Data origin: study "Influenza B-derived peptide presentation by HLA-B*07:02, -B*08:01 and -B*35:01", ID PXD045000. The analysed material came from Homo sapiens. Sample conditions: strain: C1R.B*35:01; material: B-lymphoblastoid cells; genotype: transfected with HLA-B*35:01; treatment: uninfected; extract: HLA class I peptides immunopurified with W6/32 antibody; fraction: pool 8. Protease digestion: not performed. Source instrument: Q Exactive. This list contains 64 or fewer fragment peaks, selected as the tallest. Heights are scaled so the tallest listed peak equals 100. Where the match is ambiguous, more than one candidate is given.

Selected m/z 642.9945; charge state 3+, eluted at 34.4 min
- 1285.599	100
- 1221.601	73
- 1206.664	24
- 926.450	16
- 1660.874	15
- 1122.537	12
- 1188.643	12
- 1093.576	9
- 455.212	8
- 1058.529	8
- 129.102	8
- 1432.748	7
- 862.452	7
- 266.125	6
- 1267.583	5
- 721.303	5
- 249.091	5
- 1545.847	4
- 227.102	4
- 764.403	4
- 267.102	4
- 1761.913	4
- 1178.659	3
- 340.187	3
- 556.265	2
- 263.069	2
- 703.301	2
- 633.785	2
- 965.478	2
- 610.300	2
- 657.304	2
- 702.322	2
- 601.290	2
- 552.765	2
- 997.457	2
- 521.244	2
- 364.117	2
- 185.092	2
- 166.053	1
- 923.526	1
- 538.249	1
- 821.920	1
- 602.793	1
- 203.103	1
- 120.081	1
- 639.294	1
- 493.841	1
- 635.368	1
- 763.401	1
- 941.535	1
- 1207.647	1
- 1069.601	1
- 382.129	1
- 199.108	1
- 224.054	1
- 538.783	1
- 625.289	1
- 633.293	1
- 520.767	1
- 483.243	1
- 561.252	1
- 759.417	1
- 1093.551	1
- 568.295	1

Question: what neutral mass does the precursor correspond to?
Using (m/z − 1.00728) × 3, the mass is 1925.962 Da.

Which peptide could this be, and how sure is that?
1. HQKQLESNKIPELDM(ox)T	99%

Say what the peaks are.
m/z 203.103: y2-CH4SO
m/z 249.091: y2-H2O
m/z 266.125: b2
m/z 267.102: y2
m/z 340.187: internal-IPE
m/z 364.117: y3-H2O
m/z 382.129: y3
m/z 455.212: internal-PELD
m/z 483.243: b8^2
m/z 538.783: b9-NH3^2
m/z 635.368: b5
m/z 703.301: y6-H2O
m/z 721.303: y6
m/z 764.403: b6
m/z 821.920: b14-H2O^2
m/z 965.478: b8
m/z 1058.529: y9-H2O
m/z 1093.576: b9
m/z 1178.659: a10
m/z 1188.643: b10-H2O
m/z 1206.664: b10
m/z 1432.748: b12
m/z 1545.847: b13
m/z 1660.874: b14